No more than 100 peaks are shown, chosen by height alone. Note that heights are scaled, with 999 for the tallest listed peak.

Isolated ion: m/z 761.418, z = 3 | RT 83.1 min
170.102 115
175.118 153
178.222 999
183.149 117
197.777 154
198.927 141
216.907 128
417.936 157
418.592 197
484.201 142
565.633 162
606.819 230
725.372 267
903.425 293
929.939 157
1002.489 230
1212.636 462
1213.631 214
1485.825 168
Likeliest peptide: TATDIGLALITPIVGQEWLDR
Posterior probability: 60%
Not ruled out: none
Precursor neutral mass: 2281.232 Da
Peak identities: 175.12 = y1, 606.82 = y10^2, 725.37 = b8-18, 903.43 = y7, 1002.49 = y8, 1212.64 = y10, 1213.63 = y10 isotope

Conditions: Origin (species): Mycolicibacterium smegmatis. Anti-FLAG M2 resin immunoprecipitation from lysates, elution with 3x FLAG peptide, tryptic digestion; nanoLC on Acclaim PepMap100 50 cm column coupled to Orbitrap Fusion Lumos, label-free. Recorded for this sample: material: cells; genotype: CarD-FLAG; treatment: anhydrotetracycline induction; dose: 1 ng/mL anhydrotetracycline; time: exponential phase (6 h); medium: Middlebrook 7H9 with 0.2% glycerol and 0.05% Tween 80; extract: anti-FLAG immunoprecipitation eluate. Protease used: trypsin. Tandem mass spectra were obtained on Orbitrap Fusion Lumos by means of HCD fragmentation.